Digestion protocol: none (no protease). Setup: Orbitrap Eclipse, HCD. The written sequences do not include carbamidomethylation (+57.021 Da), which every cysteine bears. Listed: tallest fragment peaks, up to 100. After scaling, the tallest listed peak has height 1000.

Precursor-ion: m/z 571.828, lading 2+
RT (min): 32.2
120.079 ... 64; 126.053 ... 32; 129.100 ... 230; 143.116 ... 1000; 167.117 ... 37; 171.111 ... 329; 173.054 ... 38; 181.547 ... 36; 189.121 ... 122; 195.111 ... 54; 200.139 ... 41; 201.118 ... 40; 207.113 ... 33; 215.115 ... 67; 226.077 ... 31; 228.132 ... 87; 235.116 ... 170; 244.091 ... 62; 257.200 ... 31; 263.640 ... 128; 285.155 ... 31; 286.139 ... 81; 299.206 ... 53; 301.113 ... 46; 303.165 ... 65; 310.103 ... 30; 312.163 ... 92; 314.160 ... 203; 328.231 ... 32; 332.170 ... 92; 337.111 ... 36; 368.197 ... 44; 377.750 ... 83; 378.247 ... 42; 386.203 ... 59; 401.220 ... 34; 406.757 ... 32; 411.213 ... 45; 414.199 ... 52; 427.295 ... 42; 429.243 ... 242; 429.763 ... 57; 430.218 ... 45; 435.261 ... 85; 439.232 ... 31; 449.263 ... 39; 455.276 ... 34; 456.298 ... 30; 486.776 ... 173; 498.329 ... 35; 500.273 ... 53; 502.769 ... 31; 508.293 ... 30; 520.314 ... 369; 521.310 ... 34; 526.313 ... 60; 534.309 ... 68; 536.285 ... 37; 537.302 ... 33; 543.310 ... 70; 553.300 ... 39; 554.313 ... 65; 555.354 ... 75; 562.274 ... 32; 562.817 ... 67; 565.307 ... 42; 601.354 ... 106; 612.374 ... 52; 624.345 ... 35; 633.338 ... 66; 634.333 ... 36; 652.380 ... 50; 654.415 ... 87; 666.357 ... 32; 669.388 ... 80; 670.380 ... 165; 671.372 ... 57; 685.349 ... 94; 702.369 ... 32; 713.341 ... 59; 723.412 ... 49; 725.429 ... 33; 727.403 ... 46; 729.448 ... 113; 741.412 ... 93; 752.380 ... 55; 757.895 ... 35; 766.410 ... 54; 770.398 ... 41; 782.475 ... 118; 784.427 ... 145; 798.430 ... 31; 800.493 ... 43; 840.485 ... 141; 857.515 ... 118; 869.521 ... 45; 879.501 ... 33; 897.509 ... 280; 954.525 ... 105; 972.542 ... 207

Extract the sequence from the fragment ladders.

Precursor m/z 571.828, charge 2+, neutral mass 1141.641 Da.

Stepping through the y ions from the C-terminus, beginning from water plus a proton (19.018):
y2 189.121: +170.103 = a gap that may be A + V, or G + L/I (this step gives no order)
y ion 303.165: +114.044 = possibly N, or G + G
y ion 601.354: +298.189 = an open gap
y ion 729.448: +128.094 = K
y ion 800.493: +71.045 = A
y ion 857.515: +57.022 = G
y ion 972.542: +115.027 = D
The last y ion falls 170.11 short of MH+, which corresponds to a gap that may be A + V, or G + L/I (this step gives no order)

From the N-terminus, the b series, with one proton (1.007) as its origin:
b2 171.111: +170.104 = a gap that may be A + V, or G + L/I (this step gives no order)
b3 286.139: +115.028 = D
b ion 414.199: +128.060 = a gap that may be Q, or A + G (this step gives no order)
b ion 670.380: +256.181 = possibly K + K
b ion 741.412: +71.032 = A
b ion 840.485: +99.073 = V
b ion 897.509: +57.024 = G
b ion 954.525: +57.016 = G
From the final b ion to the full peptide (MH+, water subtracted): 170.11 = a gap that may be A + V, or G + L/I (this step gives no order)

Across the two ladders, b 670.380 to the complement of y 601.354: 128.08 = K

Combined: (170.104 Da)DGAKKAVGG(170.103 Da). These steps give only the mass of each gap.

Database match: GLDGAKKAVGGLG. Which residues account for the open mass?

The gap of 170.104 is GL, calculated 170.106.
The gap of 170.103 is LG, calculated 170.106.
Peptide mass: 1141.646 Da (calculated).

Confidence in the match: 0.99
Assignments: {"a2": 143.116, "b2": 171.111, "DG internal": 173.054, "y2": 189.121, "AK internal": 200.139, "y3-H2O": 228.132, "DGA internal": 244.091, "y4-H2O": 285.155, "b3": 286.139, "KAV internal": 299.206, "y4": 303.165, "AKK internal": 328.231, "a5": 386.203, "b5": 414.199, "b10(2+)": 449.263, "y11(2+)": 486.776, "b12(2+)": 534.309, "y12(2+)": 543.310, "prec-H2O(2+)": 562.817, "y7": 601.354, "b7-H2O": 652.380, "b7": 670.380, "b8-H2O": 723.412, "y8": 729.448, "b8": 741.412, "y9": 800.493, "b9": 840.485, "y10": 857.515, "b10-H2O": 879.501, "b10": 897.509, "b11": 954.525, "y11": 972.542}